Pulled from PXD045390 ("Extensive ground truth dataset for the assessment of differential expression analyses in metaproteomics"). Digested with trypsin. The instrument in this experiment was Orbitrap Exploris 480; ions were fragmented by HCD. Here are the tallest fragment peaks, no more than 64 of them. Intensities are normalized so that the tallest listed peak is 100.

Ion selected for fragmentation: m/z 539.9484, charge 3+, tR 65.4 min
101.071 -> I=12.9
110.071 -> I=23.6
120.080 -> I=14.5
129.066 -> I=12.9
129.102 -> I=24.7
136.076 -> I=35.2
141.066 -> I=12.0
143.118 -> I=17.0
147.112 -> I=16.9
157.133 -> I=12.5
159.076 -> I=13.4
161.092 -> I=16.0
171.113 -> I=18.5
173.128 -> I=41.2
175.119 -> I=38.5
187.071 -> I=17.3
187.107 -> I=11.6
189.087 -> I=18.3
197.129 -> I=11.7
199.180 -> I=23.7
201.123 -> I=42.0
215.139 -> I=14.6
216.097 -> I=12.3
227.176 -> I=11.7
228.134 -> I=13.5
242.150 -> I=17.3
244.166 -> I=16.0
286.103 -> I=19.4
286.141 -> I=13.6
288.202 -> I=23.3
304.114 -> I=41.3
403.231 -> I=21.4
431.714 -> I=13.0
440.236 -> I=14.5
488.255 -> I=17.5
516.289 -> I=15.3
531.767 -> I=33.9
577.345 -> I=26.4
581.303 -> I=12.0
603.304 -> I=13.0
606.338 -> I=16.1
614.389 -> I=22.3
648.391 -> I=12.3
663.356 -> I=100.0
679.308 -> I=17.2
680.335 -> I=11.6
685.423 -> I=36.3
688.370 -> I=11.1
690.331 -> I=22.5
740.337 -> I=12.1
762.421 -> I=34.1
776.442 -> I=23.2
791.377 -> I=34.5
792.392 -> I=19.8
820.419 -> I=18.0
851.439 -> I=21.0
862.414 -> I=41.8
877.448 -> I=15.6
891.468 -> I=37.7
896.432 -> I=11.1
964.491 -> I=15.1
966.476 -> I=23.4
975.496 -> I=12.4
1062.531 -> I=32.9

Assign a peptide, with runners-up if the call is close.
#1 AGLNTVSLATSYHAGR (firm, 99%)

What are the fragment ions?
y1 (175.119); y4 (440.236); y5 (603.304); y6 (690.331); y7 (791.377); y8 (862.414); y8^2+ (431.714); y9 (975.496); y9^2+ (488.255); y10 (1062.531); y10^2+ (531.767); y11^2+ (581.303); b2 (129.066); b3 (242.150); y13-NH3^2+ (680.335); a2 (101.071); H immonium (110.071); Y immonium (136.076)
Probably mixed in: TSDIGGFQVR/2 at m/z 540.28, with b2 (189.087); b3 (304.114); y5 (606.338); y6 (663.356); y7 (776.442); y8 (891.468)